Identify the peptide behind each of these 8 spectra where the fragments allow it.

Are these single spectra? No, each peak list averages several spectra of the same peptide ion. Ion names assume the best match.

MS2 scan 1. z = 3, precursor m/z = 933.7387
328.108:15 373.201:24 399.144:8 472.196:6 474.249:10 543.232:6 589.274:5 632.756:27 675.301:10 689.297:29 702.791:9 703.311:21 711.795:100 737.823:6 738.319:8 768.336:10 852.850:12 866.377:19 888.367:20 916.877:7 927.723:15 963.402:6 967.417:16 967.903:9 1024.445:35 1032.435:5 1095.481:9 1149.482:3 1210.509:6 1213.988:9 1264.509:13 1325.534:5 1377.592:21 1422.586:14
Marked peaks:
mz,ion
711.80,y13++
1024.45,y9
689.30,b13++
632.76,b12++
373.20,y3
703.31,y6
1377.59,b13
888.37,b17++
866.38,y7
967.42,y8
927.72,precursor-H2O+++
328.11,PDD internal
1422.59,y13
1264.51,b12
852.85,b16++
768.34,y14++
474.25,y4
1213.99,b23++
1095.48,y10
702.79,y13-H2O++
738.32,b14++ iso1
399.14,PDDA internal
916.88,b18++
737.82,b14++
963.40,b10
1210.51,y11
472.20,b5
543.23,b6
589.27,y5
1325.53,y12
1149.48,b11
Candidate: AAAEEAGHPEWDLPDDAGTYNDTPEK
Certainty: very strong
Chemical formula: C120H171N31O47
Monoisotopic mass: 2798.1944 Da
Cleavages seen: 16 of 25

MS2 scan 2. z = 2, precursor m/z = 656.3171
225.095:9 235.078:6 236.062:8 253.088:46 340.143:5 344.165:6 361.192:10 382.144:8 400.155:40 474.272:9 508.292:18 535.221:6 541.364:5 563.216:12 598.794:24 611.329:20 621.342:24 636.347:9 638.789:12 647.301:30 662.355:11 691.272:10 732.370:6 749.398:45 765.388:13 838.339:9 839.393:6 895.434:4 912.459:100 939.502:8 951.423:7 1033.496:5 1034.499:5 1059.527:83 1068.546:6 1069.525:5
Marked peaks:
mz,ion
912.46,y6
1059.53,y7
253.09,b2
749.40,y5
400.16,b3
647.30,precursor-H2O++
621.34,y4
598.79,y8++
563.22,b4
361.19,y2
691.27,b5
838.34,b6
474.27,y3
225.10,a2
382.14,b3-H2O
951.42,b7
732.37,y5-NH3
235.08,b2-H2O
535.22,a4
344.17,y2-NH3
895.43,y6-NH3
Candidate: DHFYQFIWR
Certainty: very strong
Chemical formula: C65H82N16O14
Monoisotopic mass: 1310.6196 Da
Cleavages seen: 7 of 8

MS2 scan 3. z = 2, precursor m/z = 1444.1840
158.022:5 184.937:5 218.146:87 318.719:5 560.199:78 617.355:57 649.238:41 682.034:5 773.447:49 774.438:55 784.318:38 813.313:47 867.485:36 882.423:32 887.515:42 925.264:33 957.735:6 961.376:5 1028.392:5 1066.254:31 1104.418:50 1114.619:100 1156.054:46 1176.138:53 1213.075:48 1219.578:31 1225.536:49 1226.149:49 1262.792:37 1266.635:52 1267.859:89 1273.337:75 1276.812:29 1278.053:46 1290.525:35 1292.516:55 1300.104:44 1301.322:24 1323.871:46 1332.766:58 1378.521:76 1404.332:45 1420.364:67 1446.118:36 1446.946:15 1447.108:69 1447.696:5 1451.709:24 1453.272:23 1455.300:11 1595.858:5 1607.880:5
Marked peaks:
mz,ion
1114.62,y12
218.15,y2
560.20,b7-H2O
617.36,y7
1104.42,b11
773.45,y9
Candidate: AYGGDGGAYYEWSPADLPMLGVASIGAAK
Certainty: strong
Chemical formula: C131H191N31O41S
Monoisotopic mass: 2886.3534 Da
Cleavages seen: 5 of 28

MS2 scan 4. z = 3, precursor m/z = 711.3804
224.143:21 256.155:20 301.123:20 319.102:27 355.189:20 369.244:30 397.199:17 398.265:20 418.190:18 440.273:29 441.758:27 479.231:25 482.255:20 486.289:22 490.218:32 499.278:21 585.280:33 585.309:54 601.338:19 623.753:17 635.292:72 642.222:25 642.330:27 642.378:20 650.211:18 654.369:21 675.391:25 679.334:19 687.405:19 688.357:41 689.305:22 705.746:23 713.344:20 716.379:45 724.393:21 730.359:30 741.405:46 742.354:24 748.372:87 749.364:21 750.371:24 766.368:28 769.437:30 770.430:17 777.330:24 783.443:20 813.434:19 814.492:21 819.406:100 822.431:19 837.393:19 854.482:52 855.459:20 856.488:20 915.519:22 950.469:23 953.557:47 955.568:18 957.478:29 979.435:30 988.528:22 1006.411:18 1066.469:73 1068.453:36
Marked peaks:
mz,ion
819.41,y7
748.37,y6
1066.47,y9
635.29,y5
854.48,b9
953.56,b10
741.41,b8
490.22,y8++
979.44,y8
369.24,b4
730.36,y6-H2O
440.27,b5
319.10,SC[Carbamidomethyl]A internal
642.33,b7
749.36,y6 iso1
256.16,b3
Candidate: ALALASDVLVLSC[Carbamidomethyl]ALTEETR
Certainty: very strong
Chemical formula: C91H158N24O32S
Monoisotopic mass: 2131.1195 Da
Cleavages seen: 12 of 19

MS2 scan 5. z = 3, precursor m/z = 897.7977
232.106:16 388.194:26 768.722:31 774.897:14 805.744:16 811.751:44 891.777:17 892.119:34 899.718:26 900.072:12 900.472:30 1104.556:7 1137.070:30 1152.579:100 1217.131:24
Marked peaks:
mz,ion
1152.58,y20++
892.12,precursor-NH3+++
768.72,y20+++
388.19,b3
891.78,precursor-H2O+++
232.11,a2
774.90,y13++
Candidate: C[Carbamidomethyl]VKPPIIYGDVSRPNPMTVFWSK
Certainty: weak

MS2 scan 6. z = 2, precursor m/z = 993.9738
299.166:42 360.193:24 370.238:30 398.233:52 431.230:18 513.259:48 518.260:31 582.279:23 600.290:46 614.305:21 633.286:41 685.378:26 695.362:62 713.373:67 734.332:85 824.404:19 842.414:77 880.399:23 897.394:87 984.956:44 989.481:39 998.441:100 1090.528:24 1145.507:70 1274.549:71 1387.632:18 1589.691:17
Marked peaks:
mz,ion
998.44,y9
897.39,y8
734.33,y7
842.41,b9
1274.55,y11
1145.51,y10
713.37,b8
695.36,b8-H2O
398.23,b5
513.26,b6
600.29,b7
984.96,precursor-H2O++
299.17,b4
633.29,y6
989.48,b10
518.26,y5
370.24,a5
685.38,a8
1090.53,b11
360.19,y3
880.40,y16++
582.28,b7-H2O
824.40,b9-H2O
1387.63,y12
431.23,y4
1589.69,y14
Candidate: AGVAVDSIEFTYTDSAGQR
Certainty: very strong
Chemical formula: C85H131N23O32
Monoisotopic mass: 1985.9330 Da
Cleavages seen: 14 of 18

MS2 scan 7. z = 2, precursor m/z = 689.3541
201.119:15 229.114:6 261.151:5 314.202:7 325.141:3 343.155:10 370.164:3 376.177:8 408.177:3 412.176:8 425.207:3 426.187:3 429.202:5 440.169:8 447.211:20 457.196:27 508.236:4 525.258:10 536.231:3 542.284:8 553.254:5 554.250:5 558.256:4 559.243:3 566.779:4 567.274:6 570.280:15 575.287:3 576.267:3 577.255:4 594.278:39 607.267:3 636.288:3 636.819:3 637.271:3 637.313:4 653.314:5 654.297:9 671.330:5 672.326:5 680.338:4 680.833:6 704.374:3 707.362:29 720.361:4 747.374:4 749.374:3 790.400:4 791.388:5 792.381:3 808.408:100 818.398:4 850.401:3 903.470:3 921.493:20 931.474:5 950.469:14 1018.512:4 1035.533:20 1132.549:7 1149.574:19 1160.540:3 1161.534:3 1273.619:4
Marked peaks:
mz,ion
808.41,y7
594.28,y5
707.36,y6
457.20,b4
447.21,y4
921.49,y8
1035.53,y9
1149.57,y10
201.12,a2
570.28,b5
343.16,b3
654.30,b6-NH3
542.28,a5
376.18,y3
440.17,b4-NH3
1132.55,y10-NH3
680.83,precursor-NH3++
229.11,b2
429.20,y4-H2O
931.47,b8
671.33,b6
261.15,y2
553.25,b5-NH3
791.39,y7-NH3
653.31,b6-H2O
577.26,y5-NH3
1018.51,y9-NH3
566.78,y10-NH3++
680.34,precursor-H2O++
790.40,y7-H2O
325.14,b3-H2O
575.29,y10++
903.47,y8-H2O
576.27,y5-H2O
792.38,y7-NH3 iso1
Candidate: DINNITLFADNK
Certainty: very strong
Chemical formula: C60H96N16O21
Monoisotopic mass: 1376.6936 Da
Cleavages seen: 9 of 11

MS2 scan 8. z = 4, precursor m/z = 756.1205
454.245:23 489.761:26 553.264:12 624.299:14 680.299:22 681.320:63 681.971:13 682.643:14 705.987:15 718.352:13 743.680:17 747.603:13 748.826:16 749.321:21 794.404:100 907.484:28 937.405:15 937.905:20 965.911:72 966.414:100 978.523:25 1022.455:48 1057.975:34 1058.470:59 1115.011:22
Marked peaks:
mz,ion
966.41,y16++ iso1
794.40,b9
965.91,y16++
681.32,b8
1058.47,y18++ iso1
1022.46,y17++
1057.98,y18++
907.48,b10
489.76,b11++
978.52,b11
454.25,b10++
680.30,y11++
749.32,y12++ iso1
937.91,y15++ iso1
748.83,y12++
937.41,y15++
624.30,b7
718.35,y6
681.97,y17+++
553.26,b6
Candidate: AHGSSLAGLIALGYDVHPDEYHSYVHGR
Certainty: strong
Chemical formula: C135H197N39O41
Monoisotopic mass: 3020.4529 Da
Cleavages seen: 11 of 27

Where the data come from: Derived from Zea mays. Fragmentation was carried out by CID.